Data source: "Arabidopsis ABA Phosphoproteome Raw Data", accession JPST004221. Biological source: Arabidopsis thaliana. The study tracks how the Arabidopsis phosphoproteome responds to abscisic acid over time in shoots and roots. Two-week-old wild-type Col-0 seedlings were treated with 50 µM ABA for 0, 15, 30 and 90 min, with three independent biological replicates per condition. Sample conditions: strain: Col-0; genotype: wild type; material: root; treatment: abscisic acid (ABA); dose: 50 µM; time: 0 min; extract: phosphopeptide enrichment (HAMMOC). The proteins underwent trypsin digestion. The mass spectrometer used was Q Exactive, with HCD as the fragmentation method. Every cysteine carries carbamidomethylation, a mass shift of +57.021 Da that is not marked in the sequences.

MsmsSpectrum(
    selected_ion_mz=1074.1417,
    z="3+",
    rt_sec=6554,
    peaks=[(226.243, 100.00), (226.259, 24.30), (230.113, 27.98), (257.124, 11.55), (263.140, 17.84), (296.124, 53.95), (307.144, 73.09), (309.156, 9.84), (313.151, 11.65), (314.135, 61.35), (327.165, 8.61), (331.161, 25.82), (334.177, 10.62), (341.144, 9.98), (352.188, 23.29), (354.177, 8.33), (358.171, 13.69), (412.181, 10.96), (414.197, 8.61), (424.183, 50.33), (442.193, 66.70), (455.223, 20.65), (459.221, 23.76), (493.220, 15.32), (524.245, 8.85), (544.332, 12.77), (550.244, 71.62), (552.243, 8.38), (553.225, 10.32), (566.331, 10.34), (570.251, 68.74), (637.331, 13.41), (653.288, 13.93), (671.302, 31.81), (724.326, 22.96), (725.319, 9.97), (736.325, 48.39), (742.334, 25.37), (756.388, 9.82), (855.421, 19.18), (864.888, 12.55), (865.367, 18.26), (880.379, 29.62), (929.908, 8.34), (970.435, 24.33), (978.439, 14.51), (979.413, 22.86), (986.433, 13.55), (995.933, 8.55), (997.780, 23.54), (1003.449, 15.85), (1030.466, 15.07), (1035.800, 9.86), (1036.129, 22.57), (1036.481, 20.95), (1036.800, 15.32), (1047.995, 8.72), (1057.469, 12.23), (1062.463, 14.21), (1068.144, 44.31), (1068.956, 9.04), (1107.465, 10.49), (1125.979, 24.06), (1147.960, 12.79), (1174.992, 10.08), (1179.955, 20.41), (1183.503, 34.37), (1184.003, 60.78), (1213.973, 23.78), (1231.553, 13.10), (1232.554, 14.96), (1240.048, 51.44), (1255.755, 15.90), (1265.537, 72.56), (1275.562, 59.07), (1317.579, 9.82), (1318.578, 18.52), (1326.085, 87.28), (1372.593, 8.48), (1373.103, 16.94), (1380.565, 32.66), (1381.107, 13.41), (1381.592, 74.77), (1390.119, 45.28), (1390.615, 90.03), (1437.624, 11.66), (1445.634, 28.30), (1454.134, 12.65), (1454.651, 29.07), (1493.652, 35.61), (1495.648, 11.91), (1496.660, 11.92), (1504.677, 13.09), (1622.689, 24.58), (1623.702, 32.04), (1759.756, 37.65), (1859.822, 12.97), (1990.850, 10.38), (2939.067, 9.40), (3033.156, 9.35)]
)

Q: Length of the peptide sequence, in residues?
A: Number of residues: 27.

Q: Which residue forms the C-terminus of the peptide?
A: K, lysine.

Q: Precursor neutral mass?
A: The calculation (m/z − 1.00728) × 3 returns 3219.403 Da.

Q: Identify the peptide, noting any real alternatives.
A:
#1 DPTQQTAIDNFMVHELDGTQNEWGWCK (very high, 99%)

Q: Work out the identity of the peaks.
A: y2 at 307.144 | y3 at 493.220 | y4 at 550.244 | y5 at 736.325 | y6 at 865.367 | y7 at 979.413 | y8 at 1107.465 | y10 at 1265.537 | y11 at 1380.565 | y12 at 1493.652 | y13 at 1622.689 | y14 at 1759.756 | y14++ at 880.379 | y15++ at 929.908 | y17++ at 1068.956 | y18++ at 1125.979 | y19++ at 1183.503 | y20++ at 1240.048 | y21++ at 1275.562 | y22++ at 1326.085 | y23++ at 1390.119 | y24++ at 1454.134 | y25++ at 1504.677 | y25+++ at 1003.449 | y26+++ at 1035.800 | b3 at 314.135 | b4 at 442.193 | b5 at 570.251 | b6 at 671.302 | b7 at 742.334 | b8 at 855.421 | b9 at 970.435 | b11 at 1231.553 | b17++ at 978.439 | b19++ at 1057.469 | y16-H2O++ at 986.433 | y19-NH3++ at 1174.992 | y22-NH3++ at 1317.579 | y23-H2O++ at 1381.107 | y23-NH3++ at 1381.592 | y24-NH3++ at 1445.634 | y25-H2O++ at 1495.648 | b3-H2O at 296.124 | b4-H2O at 424.183 | b5-H2O at 552.243 | b5-NH3 at 553.225 | b6-H2O at 653.288 | b7-H2O at 724.326 | b7-NH3 at 725.319 | a4 at 414.197 | p-H2O+++ at 1068.144 | int TQ at 230.113 | int QQ at 257.124 | int PTQ-H2O at 309.156 | int PTQ at 327.165 | int TQQ at 358.171 | int PTQQ at 455.223 | int TQQT at 459.221 | y26+++ 13C at 1036.129 | y19++ 13C at 1184.003 | b11 13C at 1232.554 | y23++ 13C at 1390.615 | y13 13C at 1623.702